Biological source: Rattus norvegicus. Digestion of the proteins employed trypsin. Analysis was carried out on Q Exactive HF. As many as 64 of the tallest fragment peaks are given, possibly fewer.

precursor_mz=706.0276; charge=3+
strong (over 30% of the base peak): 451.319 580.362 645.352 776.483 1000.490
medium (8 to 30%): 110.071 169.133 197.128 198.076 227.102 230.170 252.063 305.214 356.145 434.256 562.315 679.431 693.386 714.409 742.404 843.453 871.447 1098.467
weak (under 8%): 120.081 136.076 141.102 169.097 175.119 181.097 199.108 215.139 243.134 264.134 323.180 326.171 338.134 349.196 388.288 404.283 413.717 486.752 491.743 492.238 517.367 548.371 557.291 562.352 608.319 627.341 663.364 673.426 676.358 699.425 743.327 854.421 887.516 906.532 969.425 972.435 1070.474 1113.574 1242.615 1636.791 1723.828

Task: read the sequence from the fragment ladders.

The precursor is at m/z 706.0276, its charge is 3+, and its neutral mass is 2115.061 Da.

y series, reading in from the C-terminus, initial value water plus a proton (19.018):
y1 451.319: +432.301 = K(+304.21)
y2 580.362: +129.043 = E
y3 679.431: +99.069 = V
y4 776.483: +97.052 = P
Taking the last y ion from MH+ leaves 1339.59 = a gap, not read here

b ladder as read from the N-terminus, with a proton (1.007) as the base:
b1 434.256: +433.249 = E with the terminal +304.21
b2 562.315: +128.059 = Q
b3 743.327: +181.012 = T(+79.97)
b5 969.425: +226.098 = tentatively E + P, order unknown
b6 1098.467: +129.042 = E

Given the precursor mass, the b ion at 1098.467 and the y ion at 776.483 break bonds that are 242.13 apart: tentatively E + L/I, order unknown

So far the sequence reads [+304.2071]-EQT[+79.9663]<226.098>E<242.13>PVEK[+304.2071], with masses in place of the unread parts.

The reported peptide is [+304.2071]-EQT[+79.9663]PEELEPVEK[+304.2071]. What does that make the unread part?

PE accounts for the 226.098 gap (calc. 226.095).
LE accounts for the 242.13 gap (calc. 242.127).
Total: 2115.063 Da calculated, 2115.061 Da from the precursor.

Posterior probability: 0.99
Assigned peaks:
- 451.32: y1
- 580.36: y2
- 679.43: y3
- 776.48: y4
- 434.26: b1
- 562.32: b2
- 743.33: b3
- 969.43: b5
- 1098.47: b6
- 562.35: y2-18
- 887.52: y5-18
- 645.35: b3-98
- 742.40: b4-98
- 871.45: b5-98
- 1000.49: b6-98
- 1113.57: b7-98
- 1242.62: b8-98
- 1070.47: a6
- 169.13: internal PV-28
- 197.13: internal PV
- 199.11: internal PE-28
- 215.14: internal EL-28
- 227.10: internal PE
- 243.13: internal EL
- 326.17: internal EPV
- 338.13: internal PEE-18
- 356.15: internal PEE
- 305.21: cleaved tag